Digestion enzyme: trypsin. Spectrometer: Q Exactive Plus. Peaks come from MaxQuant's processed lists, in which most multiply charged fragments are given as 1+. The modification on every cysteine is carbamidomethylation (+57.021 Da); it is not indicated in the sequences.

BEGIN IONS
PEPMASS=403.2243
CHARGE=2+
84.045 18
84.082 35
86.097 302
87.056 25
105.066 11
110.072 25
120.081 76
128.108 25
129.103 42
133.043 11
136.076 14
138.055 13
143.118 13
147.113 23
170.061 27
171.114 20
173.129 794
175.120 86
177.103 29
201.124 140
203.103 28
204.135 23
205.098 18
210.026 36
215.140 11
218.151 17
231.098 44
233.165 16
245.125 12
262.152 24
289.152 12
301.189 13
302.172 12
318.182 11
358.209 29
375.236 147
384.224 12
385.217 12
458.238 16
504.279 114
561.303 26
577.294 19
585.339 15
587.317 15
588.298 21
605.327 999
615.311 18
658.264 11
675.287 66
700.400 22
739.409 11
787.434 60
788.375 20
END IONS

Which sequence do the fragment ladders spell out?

The neutral mass of the precursor (m/z 403.2243, 2+) is 804.434 Da.

The y ions, taken from the C-terminus, build up from water plus a proton (19.018):
y1 175.120: +156.102 = R
y2 262.152: +87.032 = S
y3 375.236: +113.084 = L/I
y4 504.279: +129.043 = E
y5 605.327: +101.048 = T
Taking the last y ion from MH+ leaves 200.11 = a gap (could be L/I + S, or T + V, in either order)

b ions read from the N-terminal end; the starting point is a proton (1.007):
b2 201.124: +200.117 = a gap (could be L/I + S, or T + V, in either order)
b3 302.172: +101.048 = T

Sequence with mass gaps: (200.117 Da)TELSR. L stands for leucine or isoleucine, which have the same mass.

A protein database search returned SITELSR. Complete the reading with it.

Gap 200.117 -> SI (200.116)
Whole peptide: calculated 804.434 Da, measured 804.434.

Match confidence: 98%
Assigned peaks: 175.120 is y1; 262.152 is y2; 375.236 is y3; 504.279 is y4; 605.327 is y5; 201.124 is b2; 302.172 is b3; 245.125 is y2-NH3; 358.209 is y3-NH3; 587.317 is y5-H2O; 588.298 is y5-NH3; 700.400 is y6-H2O; 173.129 is a2; 203.103 is TE-CO internal; 215.140 is IT internal; 231.098 is TE internal; 84.045 is imm(E-H2O); 86.097 is imm(L/I)